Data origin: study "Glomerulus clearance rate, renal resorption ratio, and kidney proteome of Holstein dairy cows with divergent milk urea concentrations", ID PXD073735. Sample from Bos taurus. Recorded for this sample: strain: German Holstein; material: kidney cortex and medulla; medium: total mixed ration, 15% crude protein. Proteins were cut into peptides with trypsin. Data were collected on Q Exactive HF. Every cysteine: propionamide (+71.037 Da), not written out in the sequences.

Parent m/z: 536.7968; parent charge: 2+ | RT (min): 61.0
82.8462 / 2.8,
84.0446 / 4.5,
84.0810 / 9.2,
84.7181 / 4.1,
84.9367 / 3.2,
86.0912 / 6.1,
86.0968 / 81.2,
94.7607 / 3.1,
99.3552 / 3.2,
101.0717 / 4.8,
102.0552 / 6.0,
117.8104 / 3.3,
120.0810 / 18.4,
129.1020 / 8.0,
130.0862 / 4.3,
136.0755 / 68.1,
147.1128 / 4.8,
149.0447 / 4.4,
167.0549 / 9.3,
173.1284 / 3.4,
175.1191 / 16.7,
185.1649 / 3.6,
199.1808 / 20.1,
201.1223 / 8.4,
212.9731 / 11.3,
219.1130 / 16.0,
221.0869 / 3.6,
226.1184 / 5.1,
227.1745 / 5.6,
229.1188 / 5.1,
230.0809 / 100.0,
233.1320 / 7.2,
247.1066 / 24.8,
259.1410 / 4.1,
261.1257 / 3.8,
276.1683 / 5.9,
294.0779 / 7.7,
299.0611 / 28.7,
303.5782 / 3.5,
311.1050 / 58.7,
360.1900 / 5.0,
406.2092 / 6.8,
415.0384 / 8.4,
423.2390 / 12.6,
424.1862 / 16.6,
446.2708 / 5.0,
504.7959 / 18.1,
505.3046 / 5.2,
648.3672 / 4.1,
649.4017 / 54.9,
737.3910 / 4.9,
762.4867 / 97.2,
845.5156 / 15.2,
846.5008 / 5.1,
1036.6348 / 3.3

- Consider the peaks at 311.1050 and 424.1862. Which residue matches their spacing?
  Spacing 113.0812 -> leucine or isoleucine (L/I), residue mass 113.0841.

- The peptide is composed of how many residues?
  It has 8 residues.

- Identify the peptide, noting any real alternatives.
  - YM(ox)IILFTR: confident

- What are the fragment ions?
  86.10 is L/I immonium; 120.08 is F immonium; 136.08 is Y immonium; 175.12 is y1; 199.18 is internal-II-CO; 227.17 is internal-II; 233.13 is internal-M(ox)I-CO; 247.11 is b2-CH4SO; 259.14 is y2-NH3; 261.13 is internal-M(ox)I; 276.17 is y2; 311.11 is b2; 360.19 is b3-CH4SO; 406.21 is y3-NH3; 423.24 is y3; 424.19 is b3; 504.80 is prec-CH4SO^2; 649.40 is y5; 762.49 is y6

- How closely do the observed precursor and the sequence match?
  A theoretical m/z of 536.7966 puts the error at +0.3 ppm.